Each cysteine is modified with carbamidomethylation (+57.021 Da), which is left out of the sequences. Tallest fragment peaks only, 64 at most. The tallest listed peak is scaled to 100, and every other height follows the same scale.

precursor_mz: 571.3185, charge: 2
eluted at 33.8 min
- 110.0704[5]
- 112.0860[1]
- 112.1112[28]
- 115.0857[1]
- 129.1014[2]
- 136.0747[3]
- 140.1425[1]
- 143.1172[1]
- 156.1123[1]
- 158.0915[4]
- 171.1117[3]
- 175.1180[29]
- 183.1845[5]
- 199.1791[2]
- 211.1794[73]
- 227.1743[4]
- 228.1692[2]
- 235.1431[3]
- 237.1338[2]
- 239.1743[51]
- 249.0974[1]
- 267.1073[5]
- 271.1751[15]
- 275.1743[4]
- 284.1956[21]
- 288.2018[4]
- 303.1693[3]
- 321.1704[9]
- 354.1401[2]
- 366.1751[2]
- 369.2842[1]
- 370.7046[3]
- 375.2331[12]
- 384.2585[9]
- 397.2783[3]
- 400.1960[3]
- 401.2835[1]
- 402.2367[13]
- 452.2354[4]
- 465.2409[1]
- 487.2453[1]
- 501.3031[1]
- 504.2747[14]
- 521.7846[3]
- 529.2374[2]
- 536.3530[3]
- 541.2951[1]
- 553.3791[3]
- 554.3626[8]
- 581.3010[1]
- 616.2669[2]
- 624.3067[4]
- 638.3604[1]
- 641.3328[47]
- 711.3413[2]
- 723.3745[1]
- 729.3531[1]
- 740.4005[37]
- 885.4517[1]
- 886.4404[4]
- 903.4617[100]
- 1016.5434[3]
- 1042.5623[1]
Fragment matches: 110.07 imm H | 112.09 imm R-NH3 | 136.07 imm Y | 158.09 y1-NH3 | 175.12 y1 | 211.18 a2 | 237.13 internal-VH | 239.17 b2 | 249.10 internal-HE-H2O | 267.11 internal-HE | 271.18 y2-NH3 | 288.20 y2 | 321.17 y5++ | 354.14 internal-HES | 366.18 internal-VHE | 370.70 y6++ | 375.23 y3 | 400.20 internal-YVH | 402.24 b3 | 452.24 y7++ | 487.25 y4-NH3 | 501.30 b4 | 504.27 y4 | 529.24 internal-YVHE | 624.31 y5-NH3 | 638.36 b5 | 641.33 y5 | 723.37 y6-NH3 | 740.40 y6 | 885.45 y7-H2O | 886.44 y7-NH3 | 903.46 y7 | 1016.54 y8
Match: [Delta:H(2)C(2)]-VLYVHESIR
Conf.: medium, 70%
Not ruled out: anything else (very low, 30%)

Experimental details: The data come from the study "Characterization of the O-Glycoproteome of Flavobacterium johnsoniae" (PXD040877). Sample origin: Flavobacterium johnsoniae UW101. Sample details: strain: UW101; material: soluble fraction; extract: SDS-PAGE gel bands, trypsin digest. The proteins underwent trypsin digestion. These spectra were measured on Orbitrap Fusion Lumos.